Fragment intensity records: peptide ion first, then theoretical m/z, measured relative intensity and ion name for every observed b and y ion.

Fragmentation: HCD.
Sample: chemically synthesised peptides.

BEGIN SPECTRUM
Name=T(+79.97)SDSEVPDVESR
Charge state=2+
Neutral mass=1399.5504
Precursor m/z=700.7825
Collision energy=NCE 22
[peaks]
262.151 = 30 [y2]
269.053 = 20 [b2]
384.080 = 20 [b3]
391.194 = 50 [y3]
471.112 = 10 [b4]
490.262 = 20 [y4]
600.155 = 60 [b5]
605.289 = 10 [y5]
699.223 = 80 [b6]
702.342 = 999 [y6]
801.410 = 270 [y7]
930.453 = 50 [y8]
1010.371 = 10 [b9]
1017.485 = 150 [y9]
1132.512 = 30 [y10]
1219.544 = 20 [y11]
END SPECTRUM

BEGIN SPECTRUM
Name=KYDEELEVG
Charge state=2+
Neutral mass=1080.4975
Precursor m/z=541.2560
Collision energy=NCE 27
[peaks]
175.108 = 250 [y2]
389.685 = 20 [b6²⁺]
407.193 = 20 [b3]
454.206 = 30 [b7²⁺]
536.235 = 20 [b4]
665.278 = 160 [b5]
778.362 = 230 [b6]
907.404 = 999 [b7]
1006.473 = 10 [b8]
END SPECTRUM

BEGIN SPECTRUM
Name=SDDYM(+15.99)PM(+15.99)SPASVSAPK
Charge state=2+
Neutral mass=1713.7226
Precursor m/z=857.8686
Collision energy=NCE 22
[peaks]
244.166 = 170 [y2]
315.203 = 40 [y3]
318.093 = 40 [b3]
402.235 = 90 [y4]
481.157 = 100 [b4]
501.303 = 30 [y5]
544.276 = 100 [y11²⁺]
588.335 = 30 [y6]
617.794 = 220 [y12²⁺]
628.192 = 689 [b5]
699.326 = 70 [y13²⁺]
756.425 = 110 [y8]
756.839 = 40 [y14²⁺]
843.457 = 80 [y9]
872.280 = 40 [b7]
959.312 = 50 [b8]
990.492 = 10 [y10]
1087.545 = 999 [y11]
1127.402 = 20 [b10]
1234.581 = 50 [y12]
1313.502 = 30 [b12]
1400.534 = 20 [b13]
1471.572 = 60 [b14]
END SPECTRUM

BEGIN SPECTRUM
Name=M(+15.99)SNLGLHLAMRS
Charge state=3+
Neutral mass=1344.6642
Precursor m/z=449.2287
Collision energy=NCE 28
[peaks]
106.050 = 170 [y1]
235.075 = 130 [b2]
262.151 = 20 [y2]
289.160 = 20 [y5²⁺]
349.118 = 50 [b3]
357.689 = 519 [y6²⁺]
385.187 = 60 [b7²⁺]
393.191 = 120 [y3]
414.231 = 260 [y7²⁺]
442.742 = 999 [y8²⁺]
462.202 = 20 [b4]
464.229 = 490 [y4]
499.284 = 559 [y9²⁺]
556.306 = 370 [y10²⁺]
577.313 = 549 [y5]
599.822 = 430 [y11²⁺]
714.372 = 240 [y6]
827.456 = 40 [y7]
884.477 = 130 [y8]
END SPECTRUM

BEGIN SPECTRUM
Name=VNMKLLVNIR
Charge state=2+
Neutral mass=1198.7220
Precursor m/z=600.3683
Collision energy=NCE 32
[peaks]
175.119 = 102 [y1]
214.119 = 530 [b2]
288.203 = 31 [y2]
345.159 = 82 [b3]
402.246 = 112 [y3]
428.292 = 133 [y7²⁺]
473.254 = 41 [b4]
493.813 = 163 [y8²⁺]
501.314 = 296 [y4]
550.834 = 275 [y9²⁺]
586.338 = 122 [b5]
614.398 = 642 [y5]
699.422 = 41 [b6]
727.482 = 999 [y6]
798.491 = 20 [b7]
855.577 = 418 [y7]
986.618 = 255 [y8]
1100.661 = 20 [y9]
END SPECTRUM